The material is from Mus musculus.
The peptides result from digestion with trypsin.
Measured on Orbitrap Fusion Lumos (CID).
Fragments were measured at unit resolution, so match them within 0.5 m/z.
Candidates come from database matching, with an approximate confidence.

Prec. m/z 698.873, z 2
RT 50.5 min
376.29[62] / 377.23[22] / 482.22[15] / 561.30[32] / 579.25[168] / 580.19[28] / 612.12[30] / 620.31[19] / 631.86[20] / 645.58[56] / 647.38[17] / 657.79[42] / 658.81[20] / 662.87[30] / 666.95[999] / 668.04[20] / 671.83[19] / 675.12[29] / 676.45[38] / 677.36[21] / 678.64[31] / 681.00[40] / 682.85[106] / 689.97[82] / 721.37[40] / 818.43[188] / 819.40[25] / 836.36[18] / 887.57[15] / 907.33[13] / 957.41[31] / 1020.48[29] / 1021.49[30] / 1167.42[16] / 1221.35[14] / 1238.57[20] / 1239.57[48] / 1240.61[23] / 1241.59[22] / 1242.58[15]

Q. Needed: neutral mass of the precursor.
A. That works out to 1395.731 Da: (m/z − 1.00728) × 2.

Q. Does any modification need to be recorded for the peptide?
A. Yes: a TMT 6/10/11-plex tag on the N-terminus, oxidation on M1 and a TMT 6/10/11-plex tag on K8.

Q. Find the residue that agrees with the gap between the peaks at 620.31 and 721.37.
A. They sit 101.06 apart, and that matches threonine (T) (residue mass 101.05).

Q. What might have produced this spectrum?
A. [TMT6plex]-M[Oxidation]LADTEDK[TMT6plex]
Confidence: very high, 99%

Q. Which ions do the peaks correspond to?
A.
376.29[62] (y1) / 377.23[22] (b1) / 482.22[15] (unknown) / 561.30[32] (b3) / 579.25[168] (unknown) / 580.19[28] (unknown) / 612.12[30] (unknown) / 620.31[19] (y3) / 631.86[20] (unknown) / 645.58[56] (unknown) / 647.38[17] (unknown) / 657.79[42] (unknown) / 658.81[20] (unknown) / 662.87[30] (unknown) / 666.95[999] (unknown) / 668.04[20] (unknown) / 671.83[19] (unknown) / 675.12[29] (unknown) / 676.45[38] (b4) / 677.36[21] (b4 M+1) / 678.64[31] (unknown) / 681.00[40] (unknown) / 682.85[106] (unknown) / 689.97[82] (precursor-H2O²⁺) / 721.37[40] (y4) / 818.43[188] (y5-H2O) / 819.40[25] (unknown) / 836.36[18] (unknown) / 887.57[15] (unknown) / 907.33[13] (unknown) / 957.41[31] (unknown) / 1020.48[29] (y7) / 1021.49[30] (b7) / 1167.42[16] (unknown) / 1221.35[14] (unknown) / 1238.57[20] (unknown) / 1239.57[48] (unknown) / 1240.61[23] (unknown) / 1241.59[22] (unknown) / 1242.58[15] (unknown)